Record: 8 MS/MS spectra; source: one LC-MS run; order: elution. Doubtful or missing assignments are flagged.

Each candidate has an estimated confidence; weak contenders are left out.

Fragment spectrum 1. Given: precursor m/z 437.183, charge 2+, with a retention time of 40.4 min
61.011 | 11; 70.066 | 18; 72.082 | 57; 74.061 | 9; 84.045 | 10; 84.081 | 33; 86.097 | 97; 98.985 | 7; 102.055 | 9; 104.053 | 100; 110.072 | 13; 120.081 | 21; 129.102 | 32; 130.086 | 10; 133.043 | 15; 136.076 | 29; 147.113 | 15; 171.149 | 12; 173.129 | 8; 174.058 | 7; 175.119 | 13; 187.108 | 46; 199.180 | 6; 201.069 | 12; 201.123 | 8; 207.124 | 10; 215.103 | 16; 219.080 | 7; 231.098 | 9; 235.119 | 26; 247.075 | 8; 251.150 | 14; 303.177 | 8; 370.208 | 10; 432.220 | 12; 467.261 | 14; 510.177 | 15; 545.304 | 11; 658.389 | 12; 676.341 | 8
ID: MDC(cam)PHLT - 50%
Marked peaks:
104.053  immonium M
86.097  immonium L/I
70.066  immonium P
133.043  immonium C(cam)
510.177  internal-DC(cam)PH
467.261  y4+
110.072  immonium H
370.208  y3+
102.055  y1-H2O+
74.061  immonium T
247.075  b2+
219.080  a2+

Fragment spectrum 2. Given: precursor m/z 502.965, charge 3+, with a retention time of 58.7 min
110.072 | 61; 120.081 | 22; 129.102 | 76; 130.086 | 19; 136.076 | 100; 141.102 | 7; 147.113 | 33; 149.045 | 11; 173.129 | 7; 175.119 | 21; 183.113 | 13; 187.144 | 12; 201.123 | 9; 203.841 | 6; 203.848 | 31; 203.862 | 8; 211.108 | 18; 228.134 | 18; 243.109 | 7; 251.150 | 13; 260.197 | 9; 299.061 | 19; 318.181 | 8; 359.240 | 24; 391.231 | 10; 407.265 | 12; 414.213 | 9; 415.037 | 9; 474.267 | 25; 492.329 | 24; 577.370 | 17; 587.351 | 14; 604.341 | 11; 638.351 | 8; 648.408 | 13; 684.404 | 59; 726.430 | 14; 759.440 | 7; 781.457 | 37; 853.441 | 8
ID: KILHYAPPLDLAR - 99%
Mods: none | Share of listed intensity explained: 49% | Bonds covered: 7 of 12
Marked peaks:
136.076  immonium Y
110.072  immonium H
684.404  y6+
781.457  y7+
474.267  y4+
492.329  b4+
359.240  y3+
175.119  y1+
587.351  y5+
726.430  b6+
251.150  internal-LH
391.231  y7++
414.213  internal-LHY

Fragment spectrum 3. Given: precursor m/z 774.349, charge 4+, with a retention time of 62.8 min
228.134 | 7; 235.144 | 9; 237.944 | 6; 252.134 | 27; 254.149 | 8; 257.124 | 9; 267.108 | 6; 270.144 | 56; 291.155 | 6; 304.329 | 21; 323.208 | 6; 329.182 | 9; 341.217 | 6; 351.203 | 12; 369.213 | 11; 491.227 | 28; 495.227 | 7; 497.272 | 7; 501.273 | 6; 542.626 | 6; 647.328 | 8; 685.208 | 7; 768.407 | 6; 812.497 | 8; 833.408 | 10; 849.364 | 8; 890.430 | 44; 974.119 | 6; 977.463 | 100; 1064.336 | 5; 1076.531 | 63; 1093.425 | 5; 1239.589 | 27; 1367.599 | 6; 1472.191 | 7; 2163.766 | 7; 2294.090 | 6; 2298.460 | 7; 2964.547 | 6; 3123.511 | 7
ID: PATVQQC(cam)NTHTC(cam)SPSWYVSGWRPC(cam)SK - 90%
Mods: carbamidomethylation on C7, carbamidomethylation on C12 and carbamidomethylation on C24 | Share of listed intensity explained: 71% | Bonds covered: 10 of 25
Marked peaks:
977.463  y8+
1076.531  y9+
270.144  b3+
890.430  y7+
491.227  y4+
1239.589  y10+
252.134  b3-H2O+
351.203  b4-H2O+
369.213  b4+
833.408  y6+
329.182  internal-TVQ
257.124  internal-QQ
647.328  y5+
497.272  b5+
228.134  internal-VQ
341.217  a4+

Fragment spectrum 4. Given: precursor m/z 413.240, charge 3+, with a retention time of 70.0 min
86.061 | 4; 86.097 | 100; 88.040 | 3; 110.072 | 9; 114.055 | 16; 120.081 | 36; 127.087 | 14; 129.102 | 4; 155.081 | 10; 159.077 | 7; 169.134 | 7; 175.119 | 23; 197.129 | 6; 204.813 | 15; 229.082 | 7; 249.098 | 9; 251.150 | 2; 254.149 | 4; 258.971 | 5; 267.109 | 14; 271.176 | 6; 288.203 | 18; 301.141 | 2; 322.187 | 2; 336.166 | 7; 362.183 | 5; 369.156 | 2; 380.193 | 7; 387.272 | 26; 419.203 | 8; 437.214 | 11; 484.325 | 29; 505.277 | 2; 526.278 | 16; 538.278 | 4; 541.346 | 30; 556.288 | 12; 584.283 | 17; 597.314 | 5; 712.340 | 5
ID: EHLGFLGPVIR - 99%
Mods: none | Share of listed intensity explained: 79% | Bonds covered: 9 of 10
Marked peaks:
86.097  immonium L/I
120.081  immonium F
541.346  y5+
484.325  y4+
387.272  y3+
175.119  y1+
288.203  y2+
584.283  b5+
127.087  internal-GP-CO
267.109  b2+
556.288  a5+
437.214  b4+
155.081  internal-GP
110.072  immonium H
249.098  b2-H2O+
419.203  b4-H2O+
169.134  internal-PV-CO
380.193  b3+
197.129  internal-PV
271.176  y5++
362.183  b3-H2O+
254.149  internal-GPV
251.150  internal-HL

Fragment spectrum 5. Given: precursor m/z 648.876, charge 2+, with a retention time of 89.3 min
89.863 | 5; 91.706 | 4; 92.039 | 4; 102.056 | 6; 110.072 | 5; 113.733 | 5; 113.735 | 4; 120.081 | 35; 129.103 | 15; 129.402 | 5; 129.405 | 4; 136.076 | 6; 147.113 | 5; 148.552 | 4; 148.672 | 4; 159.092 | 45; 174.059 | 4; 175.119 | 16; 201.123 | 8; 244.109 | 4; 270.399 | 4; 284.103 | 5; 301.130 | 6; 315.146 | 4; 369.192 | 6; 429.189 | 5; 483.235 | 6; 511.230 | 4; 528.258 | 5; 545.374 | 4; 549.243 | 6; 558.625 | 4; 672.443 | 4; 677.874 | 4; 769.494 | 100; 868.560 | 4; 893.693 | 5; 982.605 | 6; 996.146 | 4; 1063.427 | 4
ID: AGWNVPIGTLLR - 90%
Mods: none | Share of listed intensity explained: 54% | Bonds covered: 5 of 11
Marked peaks:
769.494  y7+
159.092  immonium W
175.119  y1+
982.605  y9+
301.130  internal-WN
528.258  b5+
429.189  b4+
244.109  internal-GW
511.230  b5-NH3+
672.443  y6+
868.560  y8+
315.146  b3+

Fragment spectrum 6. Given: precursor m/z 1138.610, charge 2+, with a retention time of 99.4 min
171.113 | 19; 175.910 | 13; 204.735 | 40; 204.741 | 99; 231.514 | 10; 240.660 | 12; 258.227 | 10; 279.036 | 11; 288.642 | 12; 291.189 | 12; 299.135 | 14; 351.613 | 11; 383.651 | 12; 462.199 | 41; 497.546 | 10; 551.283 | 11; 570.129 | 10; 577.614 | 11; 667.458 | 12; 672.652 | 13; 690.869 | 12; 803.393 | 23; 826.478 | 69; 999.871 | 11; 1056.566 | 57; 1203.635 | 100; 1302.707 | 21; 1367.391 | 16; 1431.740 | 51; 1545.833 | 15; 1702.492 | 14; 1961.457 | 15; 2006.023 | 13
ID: GIVPSNYLEVFTEPEVQVVR at M+1 - 90%
Mods: none | Share of listed intensity explained: 49% | Bonds covered: 7 of 19
Marked peaks:
1203.635  y10+
826.478  y7+
1056.566  y9+
1431.740  y12+
462.199  internal-PSNY
1302.707  y11+
171.113  b2+
299.135  internal-PSN
2006.023  y17+
551.283  b6-NH3+

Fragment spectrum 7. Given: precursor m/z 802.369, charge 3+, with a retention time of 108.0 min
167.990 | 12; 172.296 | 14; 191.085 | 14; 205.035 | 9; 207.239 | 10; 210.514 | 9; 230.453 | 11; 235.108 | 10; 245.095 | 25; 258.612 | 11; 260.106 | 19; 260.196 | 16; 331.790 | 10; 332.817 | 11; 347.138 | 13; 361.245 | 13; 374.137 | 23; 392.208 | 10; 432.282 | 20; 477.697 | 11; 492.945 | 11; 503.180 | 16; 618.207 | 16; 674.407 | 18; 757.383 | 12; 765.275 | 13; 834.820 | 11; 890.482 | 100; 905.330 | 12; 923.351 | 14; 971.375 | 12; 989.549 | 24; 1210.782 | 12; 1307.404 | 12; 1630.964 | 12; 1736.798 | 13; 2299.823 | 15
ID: SAPM(ox)EEDFFSMQVSELEATLK - 75%; alternatively SAP(ox)MEEDFFSMQVSELEATLK - 10%
The peaks do not settle the modification site.
Marked peaks, assuming the first:
890.482  y8+
989.549  y9+
374.137  internal-PM(ox)E
432.282  y4+
674.407  y6+
503.180  internal-PM(ox)EE
618.207  internal-PM(ox)EED
260.196  y2+
923.351  b8+
765.275  internal-PM(ox)EEDF
347.138  internal-SMQ
361.245  y3+
905.330  b8-H2O+

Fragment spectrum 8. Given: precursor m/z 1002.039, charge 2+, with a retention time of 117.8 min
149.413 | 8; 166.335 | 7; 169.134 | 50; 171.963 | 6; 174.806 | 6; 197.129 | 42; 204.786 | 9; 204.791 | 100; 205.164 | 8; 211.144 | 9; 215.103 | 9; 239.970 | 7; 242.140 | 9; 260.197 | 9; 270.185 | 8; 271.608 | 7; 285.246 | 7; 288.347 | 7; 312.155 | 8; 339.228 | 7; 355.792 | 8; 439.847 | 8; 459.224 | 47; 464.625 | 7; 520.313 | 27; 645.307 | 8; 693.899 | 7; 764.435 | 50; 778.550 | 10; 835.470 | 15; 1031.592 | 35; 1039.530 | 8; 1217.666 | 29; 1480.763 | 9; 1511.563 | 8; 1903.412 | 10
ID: VN(deam)IPVFDWPVAPFPYLK - 90%
Mods: deamidation on N2 | Share of listed intensity explained: 38% | Bonds covered: 7 of 16
Marked peaks:
764.435  y6+
459.224  internal-PVFD
1031.592  y9+
1217.666  y10+
520.313  y4+
835.470  y7+
260.197  y2+
215.103  b2+
645.307  internal-PVFDW

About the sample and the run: Proteins were cut into peptides with trypsin. Mass spectrometer used: Q Exactive.